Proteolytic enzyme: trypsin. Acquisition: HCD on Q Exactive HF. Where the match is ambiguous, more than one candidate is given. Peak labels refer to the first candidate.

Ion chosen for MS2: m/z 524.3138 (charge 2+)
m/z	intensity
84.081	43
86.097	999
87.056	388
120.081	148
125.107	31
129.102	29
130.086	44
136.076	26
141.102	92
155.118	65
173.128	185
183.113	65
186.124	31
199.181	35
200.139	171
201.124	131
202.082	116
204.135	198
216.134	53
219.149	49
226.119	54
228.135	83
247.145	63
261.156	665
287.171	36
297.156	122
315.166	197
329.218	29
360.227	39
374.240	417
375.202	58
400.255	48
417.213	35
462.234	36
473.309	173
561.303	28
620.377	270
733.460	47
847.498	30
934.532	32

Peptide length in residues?
Its length is 9 residues.

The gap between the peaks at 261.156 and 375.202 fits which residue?
A difference of 114.046 is observed; it matches asparagine (N), residue mass 114.043.

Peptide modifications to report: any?
The answer is no.

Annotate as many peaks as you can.
y3 (360.23), y4 (473.31), y8 (934.53), b2 (261.16), b3 (375.20), y1-H2O (129.10), y1-NH3 (130.09), internal TV-CO (173.13), internal TV-H2O (183.11), internal TV (201.12), internal NTV-H2O (297.16), internal NTV (315.17), internal FNTV (462.23), imm. K-NH3 (84.08), imm. L/I (86.10), imm. N (87.06), imm. F (120.08)

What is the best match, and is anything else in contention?
LFNTVIVNK
Probability correct: 0.99
Next best: none

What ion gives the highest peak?
m/z 86.097 is due to imm. L/I, that is, the immonium ion of leucine or isoleucine.